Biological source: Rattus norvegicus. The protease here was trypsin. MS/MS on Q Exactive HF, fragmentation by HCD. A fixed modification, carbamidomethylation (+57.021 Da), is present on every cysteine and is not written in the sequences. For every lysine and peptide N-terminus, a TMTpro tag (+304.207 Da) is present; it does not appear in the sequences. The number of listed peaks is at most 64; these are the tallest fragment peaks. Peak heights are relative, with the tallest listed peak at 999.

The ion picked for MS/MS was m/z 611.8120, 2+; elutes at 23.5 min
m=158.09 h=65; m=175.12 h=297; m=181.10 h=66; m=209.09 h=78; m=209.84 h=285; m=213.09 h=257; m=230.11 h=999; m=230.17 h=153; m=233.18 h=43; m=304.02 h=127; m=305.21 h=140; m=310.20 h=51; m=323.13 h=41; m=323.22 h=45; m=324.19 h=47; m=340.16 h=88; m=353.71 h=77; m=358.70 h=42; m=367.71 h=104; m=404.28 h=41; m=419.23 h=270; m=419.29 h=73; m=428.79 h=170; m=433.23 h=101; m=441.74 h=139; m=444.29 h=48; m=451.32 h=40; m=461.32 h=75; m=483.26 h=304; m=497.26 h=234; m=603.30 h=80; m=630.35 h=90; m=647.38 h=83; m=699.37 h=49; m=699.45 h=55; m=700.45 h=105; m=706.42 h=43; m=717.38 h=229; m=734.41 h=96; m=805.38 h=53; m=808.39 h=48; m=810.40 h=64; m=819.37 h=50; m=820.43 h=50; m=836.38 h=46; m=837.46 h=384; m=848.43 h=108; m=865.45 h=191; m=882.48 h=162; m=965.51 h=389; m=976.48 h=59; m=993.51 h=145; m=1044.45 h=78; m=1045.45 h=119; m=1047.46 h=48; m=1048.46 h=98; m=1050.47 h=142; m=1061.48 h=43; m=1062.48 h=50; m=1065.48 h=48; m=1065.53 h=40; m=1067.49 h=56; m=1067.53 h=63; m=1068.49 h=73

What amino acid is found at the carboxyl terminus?
Asparagine (N)

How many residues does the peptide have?
Residues: 8.

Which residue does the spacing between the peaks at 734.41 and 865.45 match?
The spacing comes out at 131.04. That corresponds to methionine (M), residue mass 131.04.

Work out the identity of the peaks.
y2 +PN 230.11, b1 +R 461.32, b3 +GE 647.38, b4 +S 734.41, b4^2+ 367.71, b5 +M 865.45, b5^2+ 433.23, b6 +Q 993.51, b6^2+ 497.26, y2-NH3 213.09, y3-H2O 340.16, b3-NH3 630.35, b4-NH3 717.38, b4-H2O^2+ 358.70, b5-NH3 848.43, b6-NH3 976.48, a4 706.42, a5 837.46, a6 965.51, prec-NH3^2+ 603.30, cleaved tag 305.21

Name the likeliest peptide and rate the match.
  RGESMQPN - 0.95

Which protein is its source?
Eukaryotic translation initiation factor 3 subunit G (Eif3g, Q5RK09), residues 225 to 232.

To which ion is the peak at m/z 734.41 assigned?
Ion b4 is the peak at m/z 734.41: the first 4 residues (RGES), charge 1+.